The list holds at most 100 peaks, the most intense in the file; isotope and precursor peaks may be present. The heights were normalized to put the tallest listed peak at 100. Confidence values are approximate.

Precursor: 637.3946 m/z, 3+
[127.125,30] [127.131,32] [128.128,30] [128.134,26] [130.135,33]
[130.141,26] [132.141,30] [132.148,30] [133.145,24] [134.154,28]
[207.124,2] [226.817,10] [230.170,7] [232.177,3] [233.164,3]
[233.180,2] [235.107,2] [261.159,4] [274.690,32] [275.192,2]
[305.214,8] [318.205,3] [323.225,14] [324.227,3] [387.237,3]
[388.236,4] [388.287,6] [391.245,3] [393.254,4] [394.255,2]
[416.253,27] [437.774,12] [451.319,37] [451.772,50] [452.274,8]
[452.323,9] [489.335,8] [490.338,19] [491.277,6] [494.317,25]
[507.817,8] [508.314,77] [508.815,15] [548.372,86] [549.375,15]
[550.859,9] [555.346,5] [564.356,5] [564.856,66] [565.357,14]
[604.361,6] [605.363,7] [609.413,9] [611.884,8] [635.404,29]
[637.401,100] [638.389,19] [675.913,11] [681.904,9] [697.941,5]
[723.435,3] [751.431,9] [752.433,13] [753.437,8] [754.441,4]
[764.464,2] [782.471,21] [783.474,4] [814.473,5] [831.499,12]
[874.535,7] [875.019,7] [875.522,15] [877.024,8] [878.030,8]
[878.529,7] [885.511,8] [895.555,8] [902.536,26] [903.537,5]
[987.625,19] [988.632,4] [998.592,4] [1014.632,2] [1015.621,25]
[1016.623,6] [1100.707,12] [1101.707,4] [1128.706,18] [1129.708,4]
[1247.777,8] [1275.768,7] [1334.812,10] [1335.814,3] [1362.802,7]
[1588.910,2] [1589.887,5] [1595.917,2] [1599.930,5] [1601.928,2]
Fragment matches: 451.319: y1 +K[TMTpro] | 548.372: y2 +P | 274.690: y2(2+) | 635.404: y3 +S | 318.205: y3(2+) | 782.471: y4 +F | 895.555: y5 +L | 831.499: b5 | 416.253: b5(2+) | 902.536: b6 +A | 451.772: b6(2+) | 1015.621: b7 +I | 508.314: b7(2+) | 1128.706: b8 +L | 564.856: b8(2+) | 1275.768: b9 +F | 1362.802: b10 +S | 681.904: b10(2+) | 764.464: y4-H2O | 814.473: b5-NH3 | 885.511: b6-NH3 | 998.592: b7-NH3 | 490.338: a2 | 874.535: a6 | 987.625: a7 | 1100.707: a8 | 1247.777: a9 | 1334.812: a10 | 233.164: int LF-CO | 235.107: int FS | 261.159: int LF | 305.214: whole tag | 127.125: tag reporter | 127.131: tag reporter | 128.128: tag reporter | 128.134: tag reporter | 130.135: tag reporter | 130.141: tag reporter | 132.141: tag reporter | 132.148: tag reporter | 133.145: tag reporter | 134.154: tag reporter | 275.192: y2(2+) isotope | 452.274: b6(2+) isotope | 452.323: y1 isotope | 508.815: b7(2+) isotope | 549.375: y2 isotope | 565.357: b8(2+) isotope | 783.474: y4 isotope | 903.537: b6 isotope | 988.632: a7 isotope | 1016.623: b7 isotope | 1101.707: a8 isotope | 1129.708: b8 isotope | 1335.814: a10 isotope
Proposed peptide: [TMTpro]-RGLAEAILFSPK[TMTpro]
Est. probability: 0.99
Chemical formula: C76[13C]14H150N18[15N]4O22
Calculated monoisotopic mass: 1909.1646 Da
Error: -1.4 ppm
Matched intensity: 72%
Backbone bonds with an ion: 7 of 11
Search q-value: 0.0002
Order not shown by the fragments: R1-E5

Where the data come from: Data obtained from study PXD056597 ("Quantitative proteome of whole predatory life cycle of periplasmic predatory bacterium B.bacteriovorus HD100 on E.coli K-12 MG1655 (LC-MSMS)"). Sample from Bdellovibrio bacteriovorus HD100. The sample: strain: HD100 and K-12 MG1655; material: cell pellet; genotype: wild type; medium: Ca/HEPES buffer. Digest: trypsin. Spectra from Orbitrap Fusion Lumos.